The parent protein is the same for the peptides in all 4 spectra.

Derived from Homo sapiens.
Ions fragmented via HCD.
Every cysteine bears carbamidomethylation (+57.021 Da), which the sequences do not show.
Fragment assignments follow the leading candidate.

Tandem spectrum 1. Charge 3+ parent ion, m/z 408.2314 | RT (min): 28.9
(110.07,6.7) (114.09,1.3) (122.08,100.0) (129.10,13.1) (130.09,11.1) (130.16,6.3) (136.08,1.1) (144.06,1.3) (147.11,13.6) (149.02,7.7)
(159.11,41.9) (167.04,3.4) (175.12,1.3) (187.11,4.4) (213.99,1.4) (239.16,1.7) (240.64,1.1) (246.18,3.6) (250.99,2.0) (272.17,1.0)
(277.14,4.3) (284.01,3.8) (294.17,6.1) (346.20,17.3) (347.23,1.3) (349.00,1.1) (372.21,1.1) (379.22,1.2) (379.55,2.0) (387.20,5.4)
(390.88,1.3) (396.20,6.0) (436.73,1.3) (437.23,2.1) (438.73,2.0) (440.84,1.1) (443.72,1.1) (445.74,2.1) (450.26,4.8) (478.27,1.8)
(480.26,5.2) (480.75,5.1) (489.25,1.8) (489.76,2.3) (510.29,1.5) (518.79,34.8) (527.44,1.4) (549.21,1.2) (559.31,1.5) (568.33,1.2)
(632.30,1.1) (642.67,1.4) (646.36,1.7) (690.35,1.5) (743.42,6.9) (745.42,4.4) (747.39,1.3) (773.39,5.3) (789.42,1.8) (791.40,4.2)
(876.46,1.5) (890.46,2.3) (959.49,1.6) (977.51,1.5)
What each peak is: 147.11 y1 +K, 246.18 y2 +V, 347.23 y3 +T, 478.27 y4 +M, 646.36 y6 +PA, 743.42 y7 +P, 372.21 y7(2+), 450.26 y8(2+) +R, 518.79 y9(2+) +H, 346.20 y9(3+), 568.33 y10(2+) +V, 379.22 y10(3+), 187.11 b2 +SV, 480.26 b4 +HR, 240.64 b4(2+), 745.42 b7 +PPA, 876.46 b8 +M, 438.73 b8(2+), 977.51 b9 +T, 489.25 b9(2+), 129.10 y1-18, 130.09 y1-17, 510.29 y9-17(2+), 559.31 b5-18, 959.49 b9-18, 480.75 b9-17(2+), 159.11 a2, 294.17 int HR, 110.07 Imm-H
Candidate peptides: {"SVHRPPAMTVK": 0.99}

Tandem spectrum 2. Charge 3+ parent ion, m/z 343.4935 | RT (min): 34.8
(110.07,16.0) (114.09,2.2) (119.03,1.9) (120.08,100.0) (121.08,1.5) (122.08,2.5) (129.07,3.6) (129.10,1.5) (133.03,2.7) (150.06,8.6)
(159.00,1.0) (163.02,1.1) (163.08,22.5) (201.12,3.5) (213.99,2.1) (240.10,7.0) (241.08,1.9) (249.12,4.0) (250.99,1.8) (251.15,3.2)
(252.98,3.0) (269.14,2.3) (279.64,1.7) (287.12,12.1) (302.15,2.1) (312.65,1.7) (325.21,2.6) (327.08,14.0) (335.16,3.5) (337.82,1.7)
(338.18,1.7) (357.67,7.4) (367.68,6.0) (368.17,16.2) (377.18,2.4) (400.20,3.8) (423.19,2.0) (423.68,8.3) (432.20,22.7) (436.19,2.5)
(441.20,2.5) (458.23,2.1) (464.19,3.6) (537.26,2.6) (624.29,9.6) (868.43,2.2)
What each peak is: 150.06 y1 +M, 287.12 y2 +H, 400.20 y3 +L, 537.26 y4 +H, 269.14 y4(2+), 624.29 y5 +S, 312.65 y5(2+), 441.20 y7(2+) +EQ, 367.68 y6-18(2+), 368.17 y6-17(2+), 432.20 y7-18(2+), 249.12 a2, 377.18 a3, 337.82 precursor-17(3+), 251.15 int HL, 338.18 int SHL, 110.07 Imm-H, 120.08 Imm-F
Candidate peptides: {"FEQSHLHM": 0.99}

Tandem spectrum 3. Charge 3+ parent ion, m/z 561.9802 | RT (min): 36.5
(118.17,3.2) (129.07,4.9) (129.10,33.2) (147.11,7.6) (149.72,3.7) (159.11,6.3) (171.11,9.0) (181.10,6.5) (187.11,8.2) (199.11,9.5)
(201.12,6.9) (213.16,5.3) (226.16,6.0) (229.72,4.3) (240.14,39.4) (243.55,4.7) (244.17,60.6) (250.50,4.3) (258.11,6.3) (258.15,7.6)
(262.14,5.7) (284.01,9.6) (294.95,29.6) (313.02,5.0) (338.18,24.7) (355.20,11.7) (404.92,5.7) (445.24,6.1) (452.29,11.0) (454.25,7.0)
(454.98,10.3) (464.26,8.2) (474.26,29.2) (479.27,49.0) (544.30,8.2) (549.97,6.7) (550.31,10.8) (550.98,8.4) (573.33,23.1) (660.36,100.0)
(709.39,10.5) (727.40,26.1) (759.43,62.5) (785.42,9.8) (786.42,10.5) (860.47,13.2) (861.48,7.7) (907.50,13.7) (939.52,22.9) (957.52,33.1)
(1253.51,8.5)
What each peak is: 147.11 y1 +K, 244.17 y2 +P, 187.11 y3(2+) +E, 474.26 y4 +T, 573.33 y5 +V, 660.36 y6 +S, 759.43 y7 +V, 860.47 y8 +T, 957.52 y9 +P, 479.27 y9(2+), 258.15 b2 +EK, 727.40 b6, 129.10 y1-18, 226.16 y2-18, 355.20 y3-18, 939.52 y9-18, 240.14 b2-18, 452.29 b4-18, 709.39 b6-18, 907.50 b8-18, 454.25 b8-18(2+), 171.11 int PT-28, 181.10 int PT-18, 199.11 int PT, 201.12 int TV, 213.16 int IV, 258.11 int EQ
Candidate peptides: {"EKIVEQPTVSVTEPK": 0.99}

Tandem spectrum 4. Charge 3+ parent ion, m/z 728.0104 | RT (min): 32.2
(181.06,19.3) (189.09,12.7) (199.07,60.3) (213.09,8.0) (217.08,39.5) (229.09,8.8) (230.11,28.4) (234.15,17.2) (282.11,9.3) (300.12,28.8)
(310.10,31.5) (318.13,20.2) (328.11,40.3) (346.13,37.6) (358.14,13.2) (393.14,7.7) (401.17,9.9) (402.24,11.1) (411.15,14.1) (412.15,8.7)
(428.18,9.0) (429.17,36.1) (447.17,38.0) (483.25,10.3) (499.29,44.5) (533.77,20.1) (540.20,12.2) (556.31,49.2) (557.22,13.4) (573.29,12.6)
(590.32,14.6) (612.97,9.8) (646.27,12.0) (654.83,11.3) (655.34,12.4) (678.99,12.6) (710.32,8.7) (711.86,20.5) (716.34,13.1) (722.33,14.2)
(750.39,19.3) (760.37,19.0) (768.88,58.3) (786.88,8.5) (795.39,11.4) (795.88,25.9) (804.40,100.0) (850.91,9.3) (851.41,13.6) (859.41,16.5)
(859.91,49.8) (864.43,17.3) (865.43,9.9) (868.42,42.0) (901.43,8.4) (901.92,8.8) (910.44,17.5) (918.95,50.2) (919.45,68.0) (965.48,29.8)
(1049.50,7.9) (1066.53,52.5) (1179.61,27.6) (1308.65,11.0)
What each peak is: 234.15 y2 +SK, 402.24 y4 +PA, 499.29 y5 +P, 556.31 y6 +G, 750.39 y8 +GH, 864.43 y9 +N, 965.48 y10 +T, 483.25 y10(2+), 1066.53 y11 +T, 533.77 y11(2+), 1179.61 y12 +L, 590.32 y12(2+), 1308.65 y13 +E, 654.83 y13(2+), 711.86 y14(2+) +N, 768.88 y15(2+) +N, 804.40 y16(2+) +A, 868.42 y17(2+) +Q, 918.95 y18(2+) +T, 612.97 y18(3+), 217.08 b2 +(ac)-SS, 346.13 b3 +E, 447.17 b4 +T, 646.27 b6 +QA, 1049.50 y11-17, 760.37 y15-17(2+), 795.39 y16-18(2+), 795.88 y16-17(2+), 859.41 y17-18(2+), 859.91 y17-17(2+), 910.44 y18-17(2+), 199.07 b2-18, 328.11 b3-18, 429.17 b4-18, 557.22 b5-18, 189.09 a2, 318.13 a3, 722.33 precursor-17(3+), 229.09 int NN, 230.11 int TQ, 358.14 int NNE, 655.34 y13(2+) M+1, 919.45 y18(2+) M+1
Candidate peptides: {"(ac)-SSETQANNELTTNGHGPPASK": 0.99}

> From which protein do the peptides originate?
DNA polymerase delta subunit 3 (POLD3, Q15054).

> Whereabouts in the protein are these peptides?
FEQSHLHM (155-162), SSETQANNELTTNGHGPPASK (163-183), EKIVEQPTVSVTEPK (260-274), SVHRPPAMTVK (423-433).

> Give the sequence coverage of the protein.
55 out of 466 residues (12%).